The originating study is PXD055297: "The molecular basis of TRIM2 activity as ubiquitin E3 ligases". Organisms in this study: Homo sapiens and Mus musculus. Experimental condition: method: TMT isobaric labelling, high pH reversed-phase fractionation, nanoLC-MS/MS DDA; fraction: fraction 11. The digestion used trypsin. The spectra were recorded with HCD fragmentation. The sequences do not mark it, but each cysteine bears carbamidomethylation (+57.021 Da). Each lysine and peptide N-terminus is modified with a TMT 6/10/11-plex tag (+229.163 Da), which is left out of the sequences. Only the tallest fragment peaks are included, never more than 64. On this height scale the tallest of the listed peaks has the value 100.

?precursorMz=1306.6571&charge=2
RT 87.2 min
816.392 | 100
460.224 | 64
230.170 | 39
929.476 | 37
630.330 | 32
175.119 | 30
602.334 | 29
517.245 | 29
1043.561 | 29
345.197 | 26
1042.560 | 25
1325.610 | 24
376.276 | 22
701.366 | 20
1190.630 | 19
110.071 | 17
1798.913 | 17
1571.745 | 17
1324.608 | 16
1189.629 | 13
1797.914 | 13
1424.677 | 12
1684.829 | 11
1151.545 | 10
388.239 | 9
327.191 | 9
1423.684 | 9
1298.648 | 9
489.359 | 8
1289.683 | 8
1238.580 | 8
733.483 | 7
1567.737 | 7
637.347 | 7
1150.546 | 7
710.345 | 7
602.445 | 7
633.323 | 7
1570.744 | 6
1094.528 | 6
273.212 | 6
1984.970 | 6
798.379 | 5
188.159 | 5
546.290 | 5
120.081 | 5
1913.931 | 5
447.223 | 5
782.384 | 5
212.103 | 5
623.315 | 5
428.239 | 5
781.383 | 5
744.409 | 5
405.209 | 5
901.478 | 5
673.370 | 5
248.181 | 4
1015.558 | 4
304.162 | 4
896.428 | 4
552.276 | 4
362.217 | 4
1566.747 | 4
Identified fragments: 175.12 = y1+, 304.16 = y2+, 405.21 = y3+, 552.28 = y4+, 623.32 = y5+, 710.35 = y6+, 781.38 = y7+, 1150.55 = y11+, 1324.61 = y13+, 1423.68 = y14+, 1570.74 = y15+, 345.20 = b1+, 460.22 = b2+, 517.25 = b3+, 630.33 = b4+, 701.37 = b5+, 816.39 = b6+, 929.48 = b7+, 1042.56 = b8+, 1189.63 = b9+, 798.38 = b6-H2O+, 602.33 = a4+, 673.37 = a5+, 901.48 = a7+, 120.08 = immonium F, 230.17 = whole tag, 1043.56 = b8+ isotope, 1151.55 = y11+ isotope, 1190.63 = b9+ isotope, 1325.61 = y13+ isotope, 1424.68 = y14+ isotope
Match: DDGLADLLFVSSGPTNASAFTER
Est. probability: 99%
Could also be: n/a
Mods: only the fixed ones; Chemical formula: C111[13C]4H179N28[15N]O40; Monoisotopic mass: 2611.2969 Da; Precursor error: +1.1 ppm; Intensity explained: 70%; Cleavages seen: 18 of 22; Taxon: Mus musculus; Measured neutral mass: 2611.300 Da